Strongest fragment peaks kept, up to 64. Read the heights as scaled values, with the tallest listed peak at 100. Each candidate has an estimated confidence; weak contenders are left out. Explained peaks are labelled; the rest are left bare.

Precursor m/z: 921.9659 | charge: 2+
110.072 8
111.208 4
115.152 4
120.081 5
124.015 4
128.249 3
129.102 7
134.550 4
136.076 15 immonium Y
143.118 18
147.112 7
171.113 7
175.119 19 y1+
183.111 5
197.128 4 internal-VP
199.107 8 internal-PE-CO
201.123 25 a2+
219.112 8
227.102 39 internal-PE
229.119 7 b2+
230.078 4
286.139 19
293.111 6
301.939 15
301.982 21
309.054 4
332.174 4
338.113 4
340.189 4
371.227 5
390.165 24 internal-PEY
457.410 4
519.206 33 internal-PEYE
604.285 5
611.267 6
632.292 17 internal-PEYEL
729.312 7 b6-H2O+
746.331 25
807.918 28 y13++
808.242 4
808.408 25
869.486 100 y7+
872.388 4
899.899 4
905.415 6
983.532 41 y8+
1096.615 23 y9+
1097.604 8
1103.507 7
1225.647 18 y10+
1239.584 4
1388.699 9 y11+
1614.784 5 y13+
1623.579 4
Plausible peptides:
#1 EVPEYELNPQELQVR, very strong, 99%
Modifications: none
Calculated mass: 1841.9159 Da
Precursor mass error: +0.7 ppm
Matched intensity: 60%
Measured neutral mass: 1841.917 Da
Stretches of unproven order: E1-V2, P3-E4, P9-V14

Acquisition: Material from Arabidopsis thaliana was analysed. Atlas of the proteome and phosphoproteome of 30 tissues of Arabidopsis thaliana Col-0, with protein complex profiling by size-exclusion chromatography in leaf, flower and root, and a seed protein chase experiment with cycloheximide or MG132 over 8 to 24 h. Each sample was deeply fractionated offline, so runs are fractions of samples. Cleaved with trypsin. The instrument was Q Exactive HF, and the fragmentation method was HCD.